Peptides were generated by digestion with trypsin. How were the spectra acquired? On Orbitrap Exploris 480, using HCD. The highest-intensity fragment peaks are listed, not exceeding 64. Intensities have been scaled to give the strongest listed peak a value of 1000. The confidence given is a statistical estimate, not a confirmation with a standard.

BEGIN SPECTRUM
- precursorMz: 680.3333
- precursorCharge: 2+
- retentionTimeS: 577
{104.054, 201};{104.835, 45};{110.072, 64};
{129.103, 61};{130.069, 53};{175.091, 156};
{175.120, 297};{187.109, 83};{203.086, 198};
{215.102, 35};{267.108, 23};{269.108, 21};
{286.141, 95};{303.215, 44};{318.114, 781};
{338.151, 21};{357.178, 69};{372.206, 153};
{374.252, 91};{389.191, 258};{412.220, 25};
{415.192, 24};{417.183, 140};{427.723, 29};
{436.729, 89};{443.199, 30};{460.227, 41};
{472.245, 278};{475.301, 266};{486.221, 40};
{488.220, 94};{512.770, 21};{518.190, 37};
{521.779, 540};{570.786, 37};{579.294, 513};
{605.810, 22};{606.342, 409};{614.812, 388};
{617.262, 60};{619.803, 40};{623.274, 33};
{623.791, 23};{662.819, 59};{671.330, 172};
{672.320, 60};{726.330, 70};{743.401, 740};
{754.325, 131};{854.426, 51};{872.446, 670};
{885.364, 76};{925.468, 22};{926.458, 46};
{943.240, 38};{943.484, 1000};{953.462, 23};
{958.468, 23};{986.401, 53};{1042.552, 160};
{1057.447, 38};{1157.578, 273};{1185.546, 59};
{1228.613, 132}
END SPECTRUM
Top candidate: MADVAEHMTAKR, almost certain, 99%
Error: +6.3 ppm; Matched intensity: 90%; Bond coverage: 11 of 11; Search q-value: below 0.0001; From protein: Uncharacterized protein (C3Y92_14270, A0A4P6HMP6); Location: 80-91; Observed mass: 1358.652 Da; Order not shown by the fragments: none
Ion assignments:
- 943.484: y8
- 318.114: b3
- 743.401: y6
- 872.446: y7
- 521.779: y9(2+)
- 579.294: y10(2+)
- 606.342: y5
- 614.812: y11(2+)
- 175.120: y1
- 472.245: y8(2+)
- 1157.578: y10
- 475.301: y4
- 104.054: imm M
- 203.086: b2
- 671.330: precursor-H2O(2+)
- 1042.552: y9
- 175.091: a2
- 372.206: y6(2+)
- 417.183: b4
- 1228.613: y11
- 754.325: b7
- 286.141: internal ADV
- 488.220: b5
- 374.252: y3
- 436.729: y7(2+)
- 187.109: internal DV-CO
- 885.364: b8
- 726.330: a7
- 357.178: internal ADVA
- 110.072: imm H
- 617.262: b6
- 1185.546: b11
- 926.458: y8-NH3
- 303.215: y2
- 460.227: a5
- 1057.447: b10
- 215.102: internal DV
- 427.723: y7-H2O(2+)
- 267.108: internal EH
- 925.468: y8-H2O
- 605.810: y11-H2O(2+)
- 512.770: y9-H2O(2+)
- 269.108: internal HM
- 338.151: internal AEH